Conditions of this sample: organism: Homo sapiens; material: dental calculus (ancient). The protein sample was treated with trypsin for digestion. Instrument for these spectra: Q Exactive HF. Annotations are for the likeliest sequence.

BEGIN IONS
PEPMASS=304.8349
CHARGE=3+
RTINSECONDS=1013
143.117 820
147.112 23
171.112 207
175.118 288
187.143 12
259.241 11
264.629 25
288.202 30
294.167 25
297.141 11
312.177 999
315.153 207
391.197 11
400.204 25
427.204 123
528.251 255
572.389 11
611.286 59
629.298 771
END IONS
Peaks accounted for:
143.117: a2
171.112: b2
175.118: y1
264.629: y4(2+)
294.167: y2-18
312.177: y2
315.153: y5(2+)
391.197: y7-18(2+)
400.204: y7(2+)
427.204: y3
528.251: y4
611.286: y5-18
629.298: y5
Plausible peptides:
- LGITTDHR | 99%
Modifications: none
Elemental formula: C38H65N13O13
Monoisotopic mass: 911.4825 Da
Precursor error: +0.4 ppm
Share of listed intensity explained: 97%